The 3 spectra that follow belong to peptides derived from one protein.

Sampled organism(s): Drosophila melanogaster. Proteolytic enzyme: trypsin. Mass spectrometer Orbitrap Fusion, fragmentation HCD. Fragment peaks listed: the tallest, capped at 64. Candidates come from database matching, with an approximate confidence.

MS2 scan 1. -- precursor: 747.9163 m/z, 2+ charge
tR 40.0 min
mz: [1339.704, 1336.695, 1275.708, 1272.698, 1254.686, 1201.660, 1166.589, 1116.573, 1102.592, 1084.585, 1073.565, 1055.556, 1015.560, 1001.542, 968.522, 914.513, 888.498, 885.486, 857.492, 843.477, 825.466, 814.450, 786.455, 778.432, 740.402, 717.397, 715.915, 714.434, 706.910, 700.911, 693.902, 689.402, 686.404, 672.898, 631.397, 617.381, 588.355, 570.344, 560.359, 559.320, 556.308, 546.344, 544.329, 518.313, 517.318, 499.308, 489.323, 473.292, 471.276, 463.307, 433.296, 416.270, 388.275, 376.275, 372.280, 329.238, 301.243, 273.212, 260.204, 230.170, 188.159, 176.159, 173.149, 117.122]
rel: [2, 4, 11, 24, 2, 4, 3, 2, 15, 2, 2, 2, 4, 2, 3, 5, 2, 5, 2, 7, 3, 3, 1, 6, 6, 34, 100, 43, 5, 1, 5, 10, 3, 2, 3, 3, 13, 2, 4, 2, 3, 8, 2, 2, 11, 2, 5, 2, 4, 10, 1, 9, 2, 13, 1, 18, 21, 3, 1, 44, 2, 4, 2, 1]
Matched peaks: parent-CH4SO++ 715.915, tag ion 230.170, y5-CH4SO+ 714.434, b5+ 717.397, a1+ 301.243, b1+ 329.238, y9-CH4SO+ 1102.592, b4+ 588.355, y1+ 376.275, b3+ 517.318, y2+ 463.307, a5+ 689.402, b2+ 416.270, y3-CH4SO+ 546.344, y6-CH4SO+ 843.477, y5+ 778.432, y7-CH4SO+ 914.513, b7+ 885.486, a3+ 489.323, y8-CH4SO+ 1015.560, a4+ 560.359, b8-CH4SO+ 968.522, y9+ 1166.589, y4-CH4SO+ 617.381, b6+ 814.450, a7+ 857.492, a2+ 388.275, b4-H2O+ 570.344, b3-H2O+ 499.308, b9-CH4SO+ 1055.556, a6+ 786.455
Matches: {"[TMT6plex]-VSTAEPAM[Oxidation]SK[TMT6plex]": "99%"}

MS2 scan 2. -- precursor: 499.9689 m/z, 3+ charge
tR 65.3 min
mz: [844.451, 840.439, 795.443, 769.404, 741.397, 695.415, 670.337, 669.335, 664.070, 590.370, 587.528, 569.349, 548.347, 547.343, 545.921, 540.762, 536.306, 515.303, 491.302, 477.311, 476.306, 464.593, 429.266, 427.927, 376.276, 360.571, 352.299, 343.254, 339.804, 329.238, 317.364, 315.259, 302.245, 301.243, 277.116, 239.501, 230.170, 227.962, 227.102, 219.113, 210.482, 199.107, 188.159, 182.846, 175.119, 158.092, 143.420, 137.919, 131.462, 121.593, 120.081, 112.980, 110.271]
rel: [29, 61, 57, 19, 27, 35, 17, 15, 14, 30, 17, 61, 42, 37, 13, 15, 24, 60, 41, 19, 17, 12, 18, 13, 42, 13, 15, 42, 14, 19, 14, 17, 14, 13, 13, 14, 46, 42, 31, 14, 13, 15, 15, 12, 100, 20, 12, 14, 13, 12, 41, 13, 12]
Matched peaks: b3+ 569.349, b5+ 795.443, tag ion 230.170, b1+ 343.254, y1+ 376.276, y2+ 491.302, y3+ 590.370, a1+ 315.259
Matches: {"[TMT6plex]-LPEPEIVDK[TMT6plex]": "99%"}

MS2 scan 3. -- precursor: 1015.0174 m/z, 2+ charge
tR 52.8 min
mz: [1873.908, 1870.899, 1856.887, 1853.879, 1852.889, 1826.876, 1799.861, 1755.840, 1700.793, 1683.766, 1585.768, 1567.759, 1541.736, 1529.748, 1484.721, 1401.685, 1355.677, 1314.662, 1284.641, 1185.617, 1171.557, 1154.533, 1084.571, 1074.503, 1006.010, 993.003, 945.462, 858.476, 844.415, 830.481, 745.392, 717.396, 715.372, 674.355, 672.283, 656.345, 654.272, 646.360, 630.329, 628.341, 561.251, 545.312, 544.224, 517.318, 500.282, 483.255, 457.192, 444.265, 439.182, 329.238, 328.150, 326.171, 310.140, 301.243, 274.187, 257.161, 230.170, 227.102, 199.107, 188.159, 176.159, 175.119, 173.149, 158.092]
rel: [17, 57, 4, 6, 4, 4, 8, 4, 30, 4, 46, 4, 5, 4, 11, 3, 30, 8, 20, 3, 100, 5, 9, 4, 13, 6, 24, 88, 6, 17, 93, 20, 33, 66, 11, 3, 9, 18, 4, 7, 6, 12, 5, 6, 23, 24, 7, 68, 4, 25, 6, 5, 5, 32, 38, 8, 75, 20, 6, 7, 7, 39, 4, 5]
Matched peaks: y10+ 1171.557, b5+ 745.392, b6+ 858.476, tag ion 230.170, b2+ 444.265, b4+ 674.355, y14+ 1585.768, y1+ 175.119, y2+ 274.187, y6+ 715.372, a1+ 301.243, y15+ 1700.793, y12+ 1355.677, b1+ 329.238, y8+ 945.462, y4-NH3+ 483.255, y4+ 500.282, y11+ 1284.641, int(PE) 227.102, a5+ 717.396, a4+ 646.360, a6+ 830.481, parent-H2O++ 1006.010, b3+ 545.312, int(PETESQ) 672.283, y13+ 1484.721, b8+ 1084.571, y2-NH3+ 257.161, b10+ 1314.662, y5+ 628.341, int(PETE) 457.192, int(PET) 328.150, int(PE-CO) 199.107, a3+ 517.318, y7+ 844.415, int(PEV) 326.171, int(PET-H2O) 310.140, y10-NH3+ 1154.533, y1-NH3+ 158.092, int(PETES) 544.224, y9+ 1074.503, b12+ 1529.748, b14+ 1755.840, y14-H2O+ 1567.759, y15-NH3+ 1683.766, b4-H2O+ 656.345, b11+ 1401.685, b9+ 1185.617
Matches: {"[TMT6plex]-VDTEALPETESQPEVR": "99%"}

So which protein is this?
LP10131p (Dmel\CG12009, Q9VZR6).

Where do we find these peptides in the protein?
LPEPEIVDK (596-604), VSTAEPAMSK (852-861), VDTEALPETESQPEVR (872-887).

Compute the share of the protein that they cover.
Sequence coverage is 4% (35 of 905 residues).